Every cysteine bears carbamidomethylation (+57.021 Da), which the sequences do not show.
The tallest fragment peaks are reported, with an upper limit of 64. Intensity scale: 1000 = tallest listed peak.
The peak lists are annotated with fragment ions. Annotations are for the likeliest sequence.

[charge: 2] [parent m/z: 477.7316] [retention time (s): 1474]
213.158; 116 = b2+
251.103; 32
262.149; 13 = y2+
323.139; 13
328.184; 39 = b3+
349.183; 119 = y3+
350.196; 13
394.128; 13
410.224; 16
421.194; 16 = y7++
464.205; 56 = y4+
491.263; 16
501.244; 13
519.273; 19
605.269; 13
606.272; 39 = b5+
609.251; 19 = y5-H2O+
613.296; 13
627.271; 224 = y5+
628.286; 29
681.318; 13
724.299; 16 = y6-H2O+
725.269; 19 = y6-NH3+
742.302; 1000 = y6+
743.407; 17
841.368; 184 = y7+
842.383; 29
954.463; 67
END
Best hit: LVDYDSSR (confidence 99%)
Modified residues: none
Error: +3.4 ppm
Matched intensity: 86%
Neutral mass: 953.449 Da
Stretches of unproven order: S7-R8

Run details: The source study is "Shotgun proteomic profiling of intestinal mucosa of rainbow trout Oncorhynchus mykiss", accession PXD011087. Origin (species): Oncorhynchus mykiss. Recorded for this sample: material: posterior intestinal mucosa; treatment: Yersinia ruckeri biotype 2 (A7959-11) bath exposure; time: 3 days post exposure; extract: FASP tryptic digest. Digestion protease: trypsin. MS/MS acquired on TripleTOF 5600.